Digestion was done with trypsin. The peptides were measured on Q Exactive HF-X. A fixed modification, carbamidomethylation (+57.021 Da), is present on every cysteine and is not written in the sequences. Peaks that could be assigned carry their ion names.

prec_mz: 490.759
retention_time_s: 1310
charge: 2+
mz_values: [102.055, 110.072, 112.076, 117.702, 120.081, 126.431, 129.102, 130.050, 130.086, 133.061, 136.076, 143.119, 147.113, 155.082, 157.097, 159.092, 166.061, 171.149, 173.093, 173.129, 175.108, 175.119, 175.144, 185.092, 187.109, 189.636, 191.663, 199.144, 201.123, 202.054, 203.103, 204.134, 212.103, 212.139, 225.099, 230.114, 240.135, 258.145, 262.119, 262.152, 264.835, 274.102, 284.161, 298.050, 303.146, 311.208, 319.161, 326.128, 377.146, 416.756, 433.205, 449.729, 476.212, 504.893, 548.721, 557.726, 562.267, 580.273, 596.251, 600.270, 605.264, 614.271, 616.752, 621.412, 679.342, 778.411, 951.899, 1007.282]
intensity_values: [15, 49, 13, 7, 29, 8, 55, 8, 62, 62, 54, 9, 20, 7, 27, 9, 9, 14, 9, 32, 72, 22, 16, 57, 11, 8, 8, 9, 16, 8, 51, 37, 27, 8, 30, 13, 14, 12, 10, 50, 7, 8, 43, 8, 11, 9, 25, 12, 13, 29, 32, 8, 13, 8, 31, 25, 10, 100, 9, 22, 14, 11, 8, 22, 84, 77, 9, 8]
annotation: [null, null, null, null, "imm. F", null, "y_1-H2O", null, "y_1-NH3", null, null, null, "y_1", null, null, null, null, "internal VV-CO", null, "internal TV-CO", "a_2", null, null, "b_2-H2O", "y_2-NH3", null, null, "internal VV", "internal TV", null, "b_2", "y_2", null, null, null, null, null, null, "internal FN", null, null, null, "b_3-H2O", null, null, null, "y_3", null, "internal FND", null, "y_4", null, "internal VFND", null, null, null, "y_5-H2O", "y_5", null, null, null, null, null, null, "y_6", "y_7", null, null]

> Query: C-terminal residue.
The residue is lysine (K).

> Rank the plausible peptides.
{"TTVVFNDGK": 0.90}